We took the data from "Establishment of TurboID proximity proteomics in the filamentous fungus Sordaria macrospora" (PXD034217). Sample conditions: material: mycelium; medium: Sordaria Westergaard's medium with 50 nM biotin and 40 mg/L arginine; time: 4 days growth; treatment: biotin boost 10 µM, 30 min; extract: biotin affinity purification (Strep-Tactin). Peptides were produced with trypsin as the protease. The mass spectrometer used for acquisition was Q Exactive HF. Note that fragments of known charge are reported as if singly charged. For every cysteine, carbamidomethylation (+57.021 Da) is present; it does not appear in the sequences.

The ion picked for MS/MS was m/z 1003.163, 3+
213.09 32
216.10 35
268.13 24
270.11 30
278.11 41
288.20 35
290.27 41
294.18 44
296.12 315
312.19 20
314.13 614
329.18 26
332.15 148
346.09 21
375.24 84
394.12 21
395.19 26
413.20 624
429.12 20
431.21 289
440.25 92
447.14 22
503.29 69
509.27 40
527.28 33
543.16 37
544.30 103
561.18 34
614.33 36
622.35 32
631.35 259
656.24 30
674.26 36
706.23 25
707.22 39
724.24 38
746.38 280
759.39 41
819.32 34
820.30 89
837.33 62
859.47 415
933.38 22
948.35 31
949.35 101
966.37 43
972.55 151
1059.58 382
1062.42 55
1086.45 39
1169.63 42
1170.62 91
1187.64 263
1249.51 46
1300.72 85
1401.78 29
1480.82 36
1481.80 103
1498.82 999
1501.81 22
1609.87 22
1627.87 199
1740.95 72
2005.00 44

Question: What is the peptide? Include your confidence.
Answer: (+42.01)-STTVINTDDDYLEPTLQSILDQQSLR
Confidence: 99%
Close rivals: none close

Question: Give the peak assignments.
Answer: 213.09 (b2-H2O), 216.10 (internal-NT), 288.20 (y2), 294.18 (internal-PTL-H2O), 312.19 (internal-PTL), 314.13 (b3-H2O), 329.18 (internal-INT), 332.15 (b3), 346.09 (internal-DDD), 375.24 (y3), 394.12 (internal-DDY), 413.20 (b4-H2O), 431.21 (b4), 440.25 (internal-PTLQ), 447.14 (internal-TDDD), 503.29 (y4), 527.28 (internal-PTLQS), 544.30 (b5), 614.33 (y5-NH3), 631.35 (y5), 746.38 (y6), 759.39 (b7), 859.47 (y7), 972.55 (y8), 1059.58 (y9), 1086.45 (b10-H2O), 1169.63 (y10-H2O), 1170.62 (y10-NH3), 1187.64 (y10), 1300.72 (y11), 1401.78 (y12), 1480.82 (y13-H2O), 1481.80 (y13-NH3), 1498.82 (y13), 1609.87 (y14-H2O), 1627.87 (y14), 1740.95 (y15)

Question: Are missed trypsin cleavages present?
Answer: There are none.